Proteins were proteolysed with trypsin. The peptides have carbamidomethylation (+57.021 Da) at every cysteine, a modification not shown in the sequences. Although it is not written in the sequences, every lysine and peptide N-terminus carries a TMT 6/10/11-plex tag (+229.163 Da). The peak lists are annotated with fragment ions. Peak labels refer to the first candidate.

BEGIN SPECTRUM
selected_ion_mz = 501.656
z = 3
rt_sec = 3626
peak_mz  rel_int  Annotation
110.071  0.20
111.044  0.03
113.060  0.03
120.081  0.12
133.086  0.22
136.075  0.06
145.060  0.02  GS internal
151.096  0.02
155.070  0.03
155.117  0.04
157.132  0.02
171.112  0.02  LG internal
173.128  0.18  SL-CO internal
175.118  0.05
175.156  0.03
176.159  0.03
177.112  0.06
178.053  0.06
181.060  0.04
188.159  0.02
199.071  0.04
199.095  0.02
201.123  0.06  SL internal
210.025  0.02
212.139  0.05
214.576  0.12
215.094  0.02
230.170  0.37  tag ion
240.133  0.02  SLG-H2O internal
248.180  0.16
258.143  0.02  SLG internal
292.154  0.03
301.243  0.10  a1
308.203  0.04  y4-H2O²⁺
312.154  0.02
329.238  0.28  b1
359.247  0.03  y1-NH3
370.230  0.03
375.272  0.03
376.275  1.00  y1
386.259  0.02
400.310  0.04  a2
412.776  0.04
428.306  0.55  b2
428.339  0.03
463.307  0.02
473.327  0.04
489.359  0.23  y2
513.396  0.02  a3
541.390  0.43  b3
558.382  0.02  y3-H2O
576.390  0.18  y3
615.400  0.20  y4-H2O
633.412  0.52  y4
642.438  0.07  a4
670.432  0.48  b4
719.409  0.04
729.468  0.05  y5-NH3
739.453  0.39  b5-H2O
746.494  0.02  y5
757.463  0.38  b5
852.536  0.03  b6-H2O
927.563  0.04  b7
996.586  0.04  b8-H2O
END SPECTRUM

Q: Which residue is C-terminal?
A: It is lysine (K).

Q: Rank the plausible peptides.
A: VVLESLGSIK [firm]

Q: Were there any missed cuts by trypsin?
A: No.

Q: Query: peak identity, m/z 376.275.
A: At m/z 376.275: y1, corresponding to the last residue (K), charge 1+.

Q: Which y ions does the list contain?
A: y1, y2, y3, y4 and y5.